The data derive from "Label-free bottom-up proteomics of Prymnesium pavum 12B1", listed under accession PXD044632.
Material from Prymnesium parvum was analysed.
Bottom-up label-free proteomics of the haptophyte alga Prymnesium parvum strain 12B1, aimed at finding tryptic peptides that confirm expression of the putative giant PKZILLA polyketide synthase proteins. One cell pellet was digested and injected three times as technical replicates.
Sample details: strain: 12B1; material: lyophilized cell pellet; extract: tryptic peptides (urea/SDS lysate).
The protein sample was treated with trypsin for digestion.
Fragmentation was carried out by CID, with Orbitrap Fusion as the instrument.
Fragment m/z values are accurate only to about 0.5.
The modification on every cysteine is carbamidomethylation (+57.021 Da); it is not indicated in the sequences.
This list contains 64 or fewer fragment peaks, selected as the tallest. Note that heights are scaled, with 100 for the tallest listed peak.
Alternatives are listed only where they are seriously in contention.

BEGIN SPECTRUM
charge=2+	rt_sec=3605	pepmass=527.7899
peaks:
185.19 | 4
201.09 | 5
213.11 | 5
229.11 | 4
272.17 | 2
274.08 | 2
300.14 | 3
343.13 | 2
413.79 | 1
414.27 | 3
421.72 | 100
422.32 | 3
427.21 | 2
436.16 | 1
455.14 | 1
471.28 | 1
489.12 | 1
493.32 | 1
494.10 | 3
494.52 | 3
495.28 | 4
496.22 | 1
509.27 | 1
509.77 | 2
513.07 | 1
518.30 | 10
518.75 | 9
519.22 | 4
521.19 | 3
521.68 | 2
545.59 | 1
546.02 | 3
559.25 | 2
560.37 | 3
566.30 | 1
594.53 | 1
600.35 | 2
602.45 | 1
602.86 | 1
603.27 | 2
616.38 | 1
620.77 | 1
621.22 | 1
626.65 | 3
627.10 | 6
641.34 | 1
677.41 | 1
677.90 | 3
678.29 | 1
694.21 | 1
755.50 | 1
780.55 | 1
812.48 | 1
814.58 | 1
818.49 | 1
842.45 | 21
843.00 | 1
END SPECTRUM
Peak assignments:
414.27: y4
600.35: y5
842.45: y8
421.72: y8^2
213.11: b2
185.19: a2
518.30: precursor-H2O^2
Match: VLNGAWAAPR - 85%; alternatively LVPNAAQWR - 5%
The evidence is split between these peptides.
Monoisotopic mass: 1053.5720 Da | Share of listed intensity explained: 58% | Precursor neutral mass: 1053.565 Da